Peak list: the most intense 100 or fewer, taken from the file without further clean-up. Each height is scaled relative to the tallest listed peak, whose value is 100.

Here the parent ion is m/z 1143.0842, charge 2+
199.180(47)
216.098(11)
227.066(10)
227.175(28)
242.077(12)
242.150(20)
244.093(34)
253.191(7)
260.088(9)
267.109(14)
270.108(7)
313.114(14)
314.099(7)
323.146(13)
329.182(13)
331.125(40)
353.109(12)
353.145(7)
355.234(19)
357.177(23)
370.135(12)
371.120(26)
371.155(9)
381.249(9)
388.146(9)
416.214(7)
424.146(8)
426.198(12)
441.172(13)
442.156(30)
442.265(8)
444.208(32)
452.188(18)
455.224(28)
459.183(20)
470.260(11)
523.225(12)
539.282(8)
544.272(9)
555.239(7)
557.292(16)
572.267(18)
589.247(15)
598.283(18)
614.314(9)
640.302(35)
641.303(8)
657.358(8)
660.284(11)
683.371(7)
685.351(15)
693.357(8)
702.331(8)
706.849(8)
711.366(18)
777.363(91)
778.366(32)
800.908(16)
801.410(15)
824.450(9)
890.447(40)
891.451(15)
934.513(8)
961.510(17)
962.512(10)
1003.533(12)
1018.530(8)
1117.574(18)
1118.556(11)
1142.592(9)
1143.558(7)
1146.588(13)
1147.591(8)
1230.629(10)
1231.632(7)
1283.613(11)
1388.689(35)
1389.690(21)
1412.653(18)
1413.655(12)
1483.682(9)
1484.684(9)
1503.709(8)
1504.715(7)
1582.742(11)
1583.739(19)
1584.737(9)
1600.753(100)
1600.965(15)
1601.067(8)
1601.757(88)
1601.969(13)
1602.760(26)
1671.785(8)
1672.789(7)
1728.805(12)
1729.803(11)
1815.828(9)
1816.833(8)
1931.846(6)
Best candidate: LLQDSGAPDGTLNIIHGQHEAV
Conf.: 99%
Modifications: none | Theoretical neutral mass: 2284.1448 Da | Backbone bonds with an ion: 12 of 21 | Protein match: Methylmalonate-semialdehyde/malonate-semialdehyde dehydrogenase [acylating], mitochondrial (ALDH6A1, Q02252) | Location: 224-245 | Taxon: Homo sapiens | Measured neutral mass: 2284.154 Da | Order taken from the database: P8-L12, G17-Q18, H19-V22
Peak annotations: 199.180 = a2; 216.098 = internal-SGA; 227.175 = b2; 242.077 = internal-DSG-H2O; 260.088 = internal-DSG; 270.108 = internal-PDG; 313.114 = internal-QDS-H2O; 323.146 = internal-HGQ; 329.182 = internal-TLN; 331.125 = internal-QDS; 355.234 = b3; 357.177 = internal-LQD; 371.155 = internal-PDGT; 388.146 = internal-QDSG; 442.265 = a4; 444.208 = internal-LQDS; 452.188 = internal-GQHE; 455.224 = y4; 470.260 = b4; 539.282 = b5-H2O; 557.292 = b5; 598.283 = internal-PDGTLN; 614.314 = b6; 640.302 = y6; 641.303 = y6 M+1; 657.358 = y12-H2O(2+); 685.351 = b7; 777.363 = y7; 778.366 = y7 M+1; 800.908 = y15(2+); 801.410 = y15(2+) M+1; 890.447 = y8; 891.451 = y8 M+1; 1003.533 = y9; 1117.574 = y10

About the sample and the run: Organism of origin: Homo sapiens. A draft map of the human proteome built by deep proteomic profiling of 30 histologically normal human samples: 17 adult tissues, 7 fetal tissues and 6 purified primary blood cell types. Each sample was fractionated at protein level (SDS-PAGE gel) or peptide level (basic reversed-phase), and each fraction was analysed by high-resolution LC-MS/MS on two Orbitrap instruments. Conditions of this sample: clinical group: histologically normal; time: fetal; material: liver; extract: basic reversed-phase peptide fractionation; method: basic reversed-phase fractionation, LTQ Orbitrap Elite; fraction: 17. Precursor fragmentation: HCD.